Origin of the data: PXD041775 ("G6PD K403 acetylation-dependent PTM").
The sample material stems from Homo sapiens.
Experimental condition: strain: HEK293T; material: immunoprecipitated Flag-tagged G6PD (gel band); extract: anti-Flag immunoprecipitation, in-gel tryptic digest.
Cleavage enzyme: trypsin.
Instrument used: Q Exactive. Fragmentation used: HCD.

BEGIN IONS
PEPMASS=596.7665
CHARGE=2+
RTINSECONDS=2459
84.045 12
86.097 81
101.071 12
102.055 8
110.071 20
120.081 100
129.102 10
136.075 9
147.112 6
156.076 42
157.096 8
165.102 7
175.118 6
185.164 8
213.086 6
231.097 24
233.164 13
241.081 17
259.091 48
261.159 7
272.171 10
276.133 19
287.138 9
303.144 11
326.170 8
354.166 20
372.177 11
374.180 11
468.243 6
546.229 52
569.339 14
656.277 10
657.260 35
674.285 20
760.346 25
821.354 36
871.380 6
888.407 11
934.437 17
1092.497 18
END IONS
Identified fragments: 84.045 imm(E-H2O); 86.097 imm(L/I); 101.071 imm(Q); 102.055 a1; 110.071 imm(H); 120.081 imm(F); 156.076 y1; 231.097 a2; 233.164 internal-LF-CO; 241.081 b2-H2O; 259.091 b2; 261.159 internal-LF; 276.133 internal-FQ; 303.144 y2; 354.166 b3-H2O; 372.177 b3; 374.180 y3; 546.229 y5; 656.277 y6-H2O; 657.260 y6-NH3; 674.285 y6; 821.354 y7; 934.437 y8
Proposed peptide: EELFQGDAFH, probability 0.99
PTMs: none | Calculated monoisotopic mass: 1191.5197 Da | Protein: Glucose-6-phosphate 1-dehydrogenase (G6PD, P11413) | Protein's organism: Homo sapiens | Observed mass: 1191.518 Da | Cleavage: one end was not made by the enzyme | Residues the ladder does not order: G6-D7